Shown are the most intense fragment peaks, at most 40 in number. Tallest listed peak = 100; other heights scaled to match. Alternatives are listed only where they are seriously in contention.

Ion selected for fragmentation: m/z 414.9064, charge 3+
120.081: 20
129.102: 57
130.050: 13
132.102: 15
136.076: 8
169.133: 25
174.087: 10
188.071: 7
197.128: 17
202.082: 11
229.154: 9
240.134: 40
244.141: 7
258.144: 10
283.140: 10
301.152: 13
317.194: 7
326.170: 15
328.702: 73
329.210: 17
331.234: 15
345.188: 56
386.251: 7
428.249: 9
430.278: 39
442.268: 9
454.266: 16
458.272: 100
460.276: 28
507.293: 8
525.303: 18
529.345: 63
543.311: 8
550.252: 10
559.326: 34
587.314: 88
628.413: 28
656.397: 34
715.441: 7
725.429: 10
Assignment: RSTLEPVEKAL
Confidence: 99%
Elemental formula: C54H95N15O18; Matched intensity: 64%; Bond coverage: 7 of 10
Assigned peaks:
132.102,y1 +L
331.234,y3 +KA
460.276,y4 +E
656.397,y6 +PV
328.702,y6²⁺
244.141,b2 +RS
345.188,b3 +T
458.272,b4 +L
587.314,b5 +E
442.268,y4-H2O
317.194,a3
430.278,a4
169.133,int PV-CO
197.128,int PV
240.134,int EK-H2O
258.144,int EK
326.170,int EPV
428.249,int VEKA
454.266,int PVEK
525.303,int PVEKA

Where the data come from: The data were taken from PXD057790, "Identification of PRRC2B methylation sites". The biological material was derived from Homo sapiens. Recorded for this sample: strain: HEK 293T; extract: chymotrypsin digest. Proteins were subjected to digestion with chymotrypsin. Fragmentation: HCD; instrument: Q Exactive.